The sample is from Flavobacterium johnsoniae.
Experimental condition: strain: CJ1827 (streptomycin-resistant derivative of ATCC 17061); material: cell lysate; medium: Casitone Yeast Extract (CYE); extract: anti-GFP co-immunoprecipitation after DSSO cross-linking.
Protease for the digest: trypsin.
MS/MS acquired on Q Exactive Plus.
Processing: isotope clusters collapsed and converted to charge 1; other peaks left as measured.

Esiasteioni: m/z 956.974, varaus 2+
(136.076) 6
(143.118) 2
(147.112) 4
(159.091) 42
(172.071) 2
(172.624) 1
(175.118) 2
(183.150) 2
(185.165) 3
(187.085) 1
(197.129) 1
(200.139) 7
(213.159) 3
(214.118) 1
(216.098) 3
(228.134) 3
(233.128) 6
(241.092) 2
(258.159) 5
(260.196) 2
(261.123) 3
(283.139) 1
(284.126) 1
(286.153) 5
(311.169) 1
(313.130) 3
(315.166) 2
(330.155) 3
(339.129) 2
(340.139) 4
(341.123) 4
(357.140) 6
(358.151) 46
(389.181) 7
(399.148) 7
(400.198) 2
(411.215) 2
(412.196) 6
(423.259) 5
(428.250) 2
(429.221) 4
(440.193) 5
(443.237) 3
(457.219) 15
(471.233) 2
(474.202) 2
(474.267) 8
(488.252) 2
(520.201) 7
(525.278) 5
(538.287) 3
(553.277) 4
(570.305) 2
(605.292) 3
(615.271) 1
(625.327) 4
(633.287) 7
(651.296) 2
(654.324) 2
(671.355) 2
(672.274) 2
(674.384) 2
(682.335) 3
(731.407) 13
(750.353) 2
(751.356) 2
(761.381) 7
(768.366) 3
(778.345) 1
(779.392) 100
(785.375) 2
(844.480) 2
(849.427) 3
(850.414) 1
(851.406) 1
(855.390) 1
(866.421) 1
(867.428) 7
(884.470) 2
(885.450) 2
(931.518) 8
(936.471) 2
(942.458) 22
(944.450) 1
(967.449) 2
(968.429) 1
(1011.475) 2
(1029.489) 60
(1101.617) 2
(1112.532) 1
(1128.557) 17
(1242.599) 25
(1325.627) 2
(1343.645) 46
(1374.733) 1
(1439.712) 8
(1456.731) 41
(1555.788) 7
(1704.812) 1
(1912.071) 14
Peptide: GNWVLTNVSYPGSDYIK, secure
Chemical formula: C88H129N21O27 | Cleavages seen: 14 of 16 | Organism: Flavobacterium johnsoniae | Observed mass: 1911.933 Da | Residues the ladder does not order: G1-N2, G12-S13
Peak assignments:
  147.112 y1
  260.196 y2
  423.259 y3
  538.287 y4
  682.335 y6
  779.392 y7
  942.458 y8
  1029.489 y9
  1128.557 y10
  1242.599 y11
  1343.645 y12
  1456.731 y13
  1555.788 y14
  172.071 b2
  358.151 b3
  457.219 b4
  570.305 b5
  671.355 b6
  884.470 b8
  761.381 y7-H2O
  1011.475 y9-H2O
  1325.627 y12-H2O
  1439.712 y13-NH3
  340.139 b3-H2O
  341.123 b3-NH3
  440.193 b4-NH3
  553.277 b5-NH3
  654.324 b6-NH3
  768.366 b7-NH3
  867.428 b8-NH3
  330.155 a3
  429.221 a4
  185.165 internal VL-CO
  213.159 internal VL
  214.118 internal NV
  216.098 internal TN
  233.128 internal YP-CO
  258.159 internal WV-CO
  261.123 internal YP
  286.153 internal WV
  315.166 internal TNV
  357.140 internal PGSD
  400.198 internal NWV
  428.250 internal VLTN
  520.201 internal PGSDY
  633.287 internal PGSDYI
  136.076 Y immonium
  159.091 W immonium